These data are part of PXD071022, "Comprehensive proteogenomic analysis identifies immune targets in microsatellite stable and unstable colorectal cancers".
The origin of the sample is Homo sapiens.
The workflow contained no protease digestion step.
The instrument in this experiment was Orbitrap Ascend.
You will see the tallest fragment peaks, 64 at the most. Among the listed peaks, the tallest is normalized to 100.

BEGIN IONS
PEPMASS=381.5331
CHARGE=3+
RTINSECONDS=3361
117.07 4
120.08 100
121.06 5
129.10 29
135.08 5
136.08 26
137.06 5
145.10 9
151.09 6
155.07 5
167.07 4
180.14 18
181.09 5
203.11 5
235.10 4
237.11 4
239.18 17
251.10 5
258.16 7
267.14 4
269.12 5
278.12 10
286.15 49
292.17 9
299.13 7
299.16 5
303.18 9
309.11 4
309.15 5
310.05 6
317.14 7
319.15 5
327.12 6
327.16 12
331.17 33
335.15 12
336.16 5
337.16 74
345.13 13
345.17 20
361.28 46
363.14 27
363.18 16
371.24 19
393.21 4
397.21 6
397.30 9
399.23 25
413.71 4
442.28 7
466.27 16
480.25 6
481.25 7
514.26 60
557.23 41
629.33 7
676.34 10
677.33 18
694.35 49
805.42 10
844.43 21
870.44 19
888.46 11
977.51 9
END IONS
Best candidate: REIDYKTAF (prob. 99%)
Mods: none
Theoretical neutral mass: 1141.5768 Da
Precursor mass error: +0.6 ppm
Explained intensity: 37%
Cleavages seen: 6 of 8
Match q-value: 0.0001
Source protein: Integrator complex subunit 8 (INTS8, Q75QN2)
Protein's organism: Homo sapiens
Neutral mass: 1141.577 Da
Order not fixed by the main ion series: R1-E2, T7-A8
Fragment assignments: Imm-F 120.08, Imm-Y 136.08, a2 258.16, b2-NH3 269.12, b2 286.15, a3 371.24, YKT internal 393.21, b3 399.23, y4 466.27, b8-H2O++ 480.25, b4 514.26, y5 629.33, b5 677.33, b6 805.42, b7-H2O 888.46, b8 977.51